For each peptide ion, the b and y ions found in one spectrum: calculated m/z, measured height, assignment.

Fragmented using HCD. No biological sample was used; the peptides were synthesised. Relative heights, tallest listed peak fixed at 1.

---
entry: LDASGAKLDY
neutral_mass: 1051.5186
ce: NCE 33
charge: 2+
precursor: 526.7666
masses: [182.081, 229.118, 297.108, 300.155, 377.193, 387.187, 410.192, 515.246, 538.287, 609.324, 643.341, 666.346, 753.378, 756.425, 824.415, 871.452, 939.442]
heights: [0.190, 1.000, 0.080, 0.130, 0.020, 0.020, 0.010, 0.020, 0.170, 0.060, 0.240, 0.210, 0.230, 0.030, 0.280, 0.060, 0.190]
label: ["y1+", "b2+", "y2+", "b3+", "y7++", "b4+", "y3+", "b6+", "y4+", "y5+", "b7+", "y6+", "y7+", "b8+", "y8+", "b9+", "y9+"]

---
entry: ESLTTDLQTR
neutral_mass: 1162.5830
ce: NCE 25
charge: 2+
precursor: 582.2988
masses: [175.119, 217.082, 276.167, 330.166, 367.196, 404.225, 417.719, 431.214, 474.261, 517.309, 517.777, 632.336, 647.288, 733.384, 760.372, 834.432, 947.516, 1034.548]
heights: [0.060, 0.170, 0.170, 0.080, 0.050, 0.240, 0.140, 0.110, 0.110, 0.270, 0.010, 0.580, 0.010, 1.000, 0.010, 0.900, 0.200, 0.020]
label: ["y1+", "b2+", "y2+", "b3+", "y6++", "y3+", "y7++", "b4+", "y8++", "y4+", "y9++", "y5+", "b6+", "y6+", "b7+", "y7+", "y8+", "y9+"]

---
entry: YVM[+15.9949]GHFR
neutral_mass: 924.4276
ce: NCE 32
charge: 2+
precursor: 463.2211
masses: [175.119, 258.638, 263.139, 322.187, 332.155, 381.689, 410.174, 459.246, 516.268, 663.303, 762.372]
heights: [0.149, 0.030, 0.313, 0.179, 0.373, 0.358, 0.060, 0.134, 0.791, 1.000, 0.164]
label: ["y1+", "y4++", "b2+", "y2+", "y5++", "y6++", "b3+", "y3+", "y4+", "y5+", "y6+"]